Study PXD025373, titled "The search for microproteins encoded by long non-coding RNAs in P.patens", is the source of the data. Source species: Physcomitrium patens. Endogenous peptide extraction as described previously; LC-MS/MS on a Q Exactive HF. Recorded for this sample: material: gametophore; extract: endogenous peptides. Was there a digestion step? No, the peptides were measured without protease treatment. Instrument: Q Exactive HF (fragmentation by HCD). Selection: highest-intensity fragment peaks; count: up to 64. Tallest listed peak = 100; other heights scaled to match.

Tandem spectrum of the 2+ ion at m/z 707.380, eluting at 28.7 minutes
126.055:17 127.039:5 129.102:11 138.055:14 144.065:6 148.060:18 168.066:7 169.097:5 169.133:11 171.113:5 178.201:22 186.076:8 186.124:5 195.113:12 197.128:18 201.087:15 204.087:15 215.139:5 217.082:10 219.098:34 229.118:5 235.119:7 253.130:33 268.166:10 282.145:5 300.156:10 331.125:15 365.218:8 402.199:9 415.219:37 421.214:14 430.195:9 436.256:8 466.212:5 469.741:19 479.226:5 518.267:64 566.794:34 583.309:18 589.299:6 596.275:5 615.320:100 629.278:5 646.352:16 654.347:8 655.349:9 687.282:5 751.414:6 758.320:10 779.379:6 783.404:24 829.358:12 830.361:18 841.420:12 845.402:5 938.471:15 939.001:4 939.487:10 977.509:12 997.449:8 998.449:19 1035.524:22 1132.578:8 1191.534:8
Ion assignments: 235.119 y2-H2O, 253.130 y2, 421.214 y8++, 469.741 y9++, 479.226 y4, 518.267 y10++, 566.794 y11++, 589.299 int PPPAPE, 615.320 y12++, 841.420 y8, 938.471 y9, 1035.524 y10, 1132.578 y11
Peptide call: LAPPPPPPPAPEPH
Probability correct: 0.99
Modified residues: none; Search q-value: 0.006; Organism: Physcomitrium patens
Likely interfering peptide: AEVEEEAAPAPVAE (2+), giving 148.060 y1, 201.087 b2, 219.098 y2, 300.156 b3, 415.219 y4, 583.309 y6, 654.347 y7, 687.282 b6, 758.320 b7, 829.358 b8, 997.449 b10